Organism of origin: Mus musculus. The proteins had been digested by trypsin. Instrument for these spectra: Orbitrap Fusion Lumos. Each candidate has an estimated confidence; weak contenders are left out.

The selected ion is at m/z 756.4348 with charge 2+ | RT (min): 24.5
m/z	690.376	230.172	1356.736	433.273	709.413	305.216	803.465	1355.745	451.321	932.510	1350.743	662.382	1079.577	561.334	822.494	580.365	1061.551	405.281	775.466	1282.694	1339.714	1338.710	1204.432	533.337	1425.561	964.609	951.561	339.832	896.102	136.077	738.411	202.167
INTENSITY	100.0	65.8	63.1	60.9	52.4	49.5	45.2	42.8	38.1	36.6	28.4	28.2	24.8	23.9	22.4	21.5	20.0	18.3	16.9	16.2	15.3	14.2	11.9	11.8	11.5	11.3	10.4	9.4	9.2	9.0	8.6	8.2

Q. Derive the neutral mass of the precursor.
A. The value is 1510.855 Da, the product of (m/z − 1.00728) and 2.

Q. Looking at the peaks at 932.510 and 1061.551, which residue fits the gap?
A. Measured gap 129.041 versus residue mass 129.043: a match to glutamate (E).

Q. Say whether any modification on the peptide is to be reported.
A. The answer is yes: a TMTpro tag on the N-terminus and a TMTpro tag on K7.

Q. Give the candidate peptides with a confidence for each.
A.
1. [+304.2071]-QQEIEEK[+304.2071] | fairly high
2. [+304.2071]-QQELEEK[+304.2071] | very low

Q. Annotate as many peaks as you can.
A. y1 451.321 | y2 580.365 | y3 709.413 | y4 822.494 | y6 1079.577 | b1 433.273 | b2 561.334 | b3 690.376 | b4 803.465 | b5 932.510 | b6 1061.551 | a1 405.281 | a2 533.337 | a3 662.382 | a4 775.466 | cleaved tag 305.216

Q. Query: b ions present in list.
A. b1, b2, b3, b4, b5 and b6.

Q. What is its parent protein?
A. Arginine and glutamate-rich protein 1 (Arglu1, Q3UL36), residues 116 to 122; it is shared, with other genes numbering 1.

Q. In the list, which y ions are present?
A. y1, y2, y3, y4 and y6.